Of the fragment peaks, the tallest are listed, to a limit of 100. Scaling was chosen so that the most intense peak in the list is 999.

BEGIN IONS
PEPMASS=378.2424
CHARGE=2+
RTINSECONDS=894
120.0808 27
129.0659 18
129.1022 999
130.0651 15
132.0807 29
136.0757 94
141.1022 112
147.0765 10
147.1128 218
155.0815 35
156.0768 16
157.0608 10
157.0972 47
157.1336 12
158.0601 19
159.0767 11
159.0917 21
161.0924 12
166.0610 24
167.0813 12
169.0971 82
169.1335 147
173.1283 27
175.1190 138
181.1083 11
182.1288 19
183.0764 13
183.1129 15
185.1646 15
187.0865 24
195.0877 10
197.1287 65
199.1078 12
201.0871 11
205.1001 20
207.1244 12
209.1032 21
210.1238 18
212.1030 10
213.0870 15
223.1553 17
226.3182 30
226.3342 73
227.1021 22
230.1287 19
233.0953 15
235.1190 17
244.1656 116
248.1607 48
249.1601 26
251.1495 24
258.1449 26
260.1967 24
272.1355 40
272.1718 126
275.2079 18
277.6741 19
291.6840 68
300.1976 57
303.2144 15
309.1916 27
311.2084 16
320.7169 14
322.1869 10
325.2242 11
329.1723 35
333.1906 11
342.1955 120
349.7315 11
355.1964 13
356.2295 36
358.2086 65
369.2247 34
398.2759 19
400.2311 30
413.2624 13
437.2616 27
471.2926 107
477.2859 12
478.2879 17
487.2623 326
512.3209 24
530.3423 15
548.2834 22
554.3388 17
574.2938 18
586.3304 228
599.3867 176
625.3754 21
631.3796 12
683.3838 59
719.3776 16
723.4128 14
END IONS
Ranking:
1. KVGINPK (very likely, 90%)
Elemental formula: C34H62N10O9; Precursor mass error: +0.2 ppm; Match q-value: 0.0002; Protein match: Ceramide glucosyltransferase (Ugcg, Q9R0E0); Protein positions: 118-124; Organism: Rattus norvegicus; Precursor neutral mass: 754.470 Da; Order not shown by the fragments: K1-G3
Labelled peaks:
* 129.1022 = y1-18
* 147.1128 = y1
* 244.1656 = y2
* 358.2086 = y3
* 398.2759 = b4
* 471.2926 = y4
* 512.3209 = b5
Probably co-isolated: APVSQPR/2 at m/z 377.71, with b2 169.0971, y1 175.1190, y2 272.1718, b4 355.1964, y3 400.2311, y4 487.2623, y5 586.3304, y6 683.3838

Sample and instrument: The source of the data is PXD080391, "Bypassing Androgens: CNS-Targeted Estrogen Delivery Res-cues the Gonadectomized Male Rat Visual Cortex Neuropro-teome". The sample analysed here came from Rattus norvegicus. The sample: strain: Brown Norway; material: visual cortex. The protease here was trypsin. The peptides were measured on Orbitrap Exploris 480.